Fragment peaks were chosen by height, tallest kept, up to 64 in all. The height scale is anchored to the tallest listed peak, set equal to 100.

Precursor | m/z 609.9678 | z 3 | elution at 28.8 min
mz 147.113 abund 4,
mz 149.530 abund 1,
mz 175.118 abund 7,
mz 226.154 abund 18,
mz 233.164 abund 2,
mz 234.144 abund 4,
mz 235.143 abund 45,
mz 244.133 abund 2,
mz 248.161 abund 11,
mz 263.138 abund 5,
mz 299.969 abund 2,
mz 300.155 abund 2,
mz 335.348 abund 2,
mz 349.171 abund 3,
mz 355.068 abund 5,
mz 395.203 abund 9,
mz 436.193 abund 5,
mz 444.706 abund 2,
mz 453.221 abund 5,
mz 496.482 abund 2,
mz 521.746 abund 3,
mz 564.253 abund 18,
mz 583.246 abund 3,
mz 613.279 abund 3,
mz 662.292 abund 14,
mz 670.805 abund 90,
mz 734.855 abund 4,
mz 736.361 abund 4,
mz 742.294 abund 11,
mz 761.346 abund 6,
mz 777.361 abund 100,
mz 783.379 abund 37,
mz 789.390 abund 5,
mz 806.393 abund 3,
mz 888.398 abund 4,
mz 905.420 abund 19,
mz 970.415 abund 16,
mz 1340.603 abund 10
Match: YVPKPSNHQPNNNYR
How sure: 0.99
Calculated mass: 1826.8812 Da
Error: +0.2 ppm
Explained intensity: 79%
Cleavages seen: 7 of 14
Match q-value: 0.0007
Observed mass: 1826.882 Da
Peak labels: y(1) = 175.118, y(6) = 777.361, y(7) = 905.420, y(8)(2+) = 521.746, y(11) = 1340.603, y(11)(2+) = 670.805, y(12)(2+) = 734.855, y(13)(2+) = 783.379, b(2) = 263.138, y(7)-NH3 = 888.398, y(10)-H2O(2+) = 613.279, y(11)-NH3(2+) = 662.292, a(2) = 235.143, PK internal = 226.154, PSNH internal = 436.193, PSNHQ internal = 564.253

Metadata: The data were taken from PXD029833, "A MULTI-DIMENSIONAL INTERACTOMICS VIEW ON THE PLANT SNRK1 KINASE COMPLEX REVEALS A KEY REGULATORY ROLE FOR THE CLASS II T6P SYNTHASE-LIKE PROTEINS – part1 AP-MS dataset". Species of origin: Arabidopsis thaliana. Protease for the digest: trypsin.